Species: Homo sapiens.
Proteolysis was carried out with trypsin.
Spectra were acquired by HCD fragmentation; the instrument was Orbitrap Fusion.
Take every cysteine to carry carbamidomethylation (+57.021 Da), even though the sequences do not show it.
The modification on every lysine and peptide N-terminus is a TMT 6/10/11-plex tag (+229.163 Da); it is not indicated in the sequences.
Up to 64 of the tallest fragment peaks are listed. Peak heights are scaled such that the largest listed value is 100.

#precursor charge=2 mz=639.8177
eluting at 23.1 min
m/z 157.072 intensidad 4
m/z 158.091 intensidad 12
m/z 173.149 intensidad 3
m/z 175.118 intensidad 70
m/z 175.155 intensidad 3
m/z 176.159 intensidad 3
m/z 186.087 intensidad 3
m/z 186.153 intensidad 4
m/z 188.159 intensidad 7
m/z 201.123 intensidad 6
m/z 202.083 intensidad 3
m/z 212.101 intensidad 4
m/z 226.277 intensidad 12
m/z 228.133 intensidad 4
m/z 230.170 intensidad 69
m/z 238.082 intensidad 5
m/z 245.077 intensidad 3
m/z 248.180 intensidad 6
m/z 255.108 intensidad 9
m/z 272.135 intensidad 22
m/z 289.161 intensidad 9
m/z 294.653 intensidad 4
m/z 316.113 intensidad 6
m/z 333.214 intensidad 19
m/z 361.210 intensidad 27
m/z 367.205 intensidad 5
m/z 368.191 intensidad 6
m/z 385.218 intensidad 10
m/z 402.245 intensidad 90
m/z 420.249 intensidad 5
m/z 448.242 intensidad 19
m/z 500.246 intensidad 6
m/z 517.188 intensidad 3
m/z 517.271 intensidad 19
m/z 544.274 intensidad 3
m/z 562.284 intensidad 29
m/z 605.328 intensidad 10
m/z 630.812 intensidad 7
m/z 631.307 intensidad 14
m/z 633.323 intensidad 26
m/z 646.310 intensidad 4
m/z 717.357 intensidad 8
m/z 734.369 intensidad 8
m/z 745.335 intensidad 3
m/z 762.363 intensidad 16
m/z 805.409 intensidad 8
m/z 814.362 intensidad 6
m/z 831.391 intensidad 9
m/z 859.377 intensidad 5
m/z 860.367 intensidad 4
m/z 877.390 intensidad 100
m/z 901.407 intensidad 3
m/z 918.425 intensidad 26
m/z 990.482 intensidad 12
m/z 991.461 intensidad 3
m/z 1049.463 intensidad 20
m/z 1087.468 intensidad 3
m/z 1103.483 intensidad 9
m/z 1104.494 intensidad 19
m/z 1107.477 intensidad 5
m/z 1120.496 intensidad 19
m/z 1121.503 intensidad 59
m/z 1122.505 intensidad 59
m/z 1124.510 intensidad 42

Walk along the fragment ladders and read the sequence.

A precursor at m/z 639.8177 with charge 2+ means a neutral mass of 1277.621 Da.

The y ions, taken from the C-terminus, build up from water plus a proton (19.018):
y1 175.118: +156.100 = R
y2 289.161: +114.043 = N
y3 402.245: +113.084 = L/I
y4 517.271: +115.026 = D
y5 646.310: +129.039 = E
y6 717.357: +71.047 = A
y7 831.391: +114.034 = N
y8 918.425: +87.034 = S
Subtracting the last y ion from MH+: 360.20 = M with the terminal +229.16

The b ladder begins at 1.007 (a proton) and is read from the N-terminus:
b1 361.210: +360.203 = M with the terminal +229.16
b2 448.242: +87.032 = S
b3 562.284: +114.042 = N
b4 633.323: +71.039 = A
b5 762.363: +129.040 = E
b6 877.390: +115.027 = D
b7 990.482: +113.092 = L/I
Subtract the last b ion from the whole peptide (MH+, less water): 270.14 = maybe N + R; order not shown

This spectrum was matched to MSNAEDLNR, which has a computed mass of 1277.624 Da. The steps do not tell L from I, so the letters chosen there are not shown by the ladders.

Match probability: 0.99
Interpreted peaks:
158.091: y(1)-NH3
175.118: y(1)
186.087: internal NA
202.083: internal SN
228.133: internal LN
230.170: cleaved tag
245.077: internal ED
272.135: y(2)-NH3
289.161: y(2)
316.113: internal AED
333.214: a(1)
361.210: b(1)
385.218: y(3)-NH3
402.245: y(3)
420.249: a(2)
448.242: b(2)
500.246: y(4)-NH3
517.271: y(4)
544.274: b(3)-H2O
562.284: b(3)
605.328: a(4)
630.812: prec-H2O^2
631.307: prec-NH3^2
633.323: b(4)
646.310: y(5)
717.357: y(6)
734.369: a(5)
745.335: b(5)-NH3
762.363: b(5)
814.362: y(7)-NH3
831.391: y(7)
859.377: b(6)-H2O
860.367: b(6)-NH3
877.390: b(6)
901.407: y(8)-NH3
918.425: y(8)
990.482: b(7)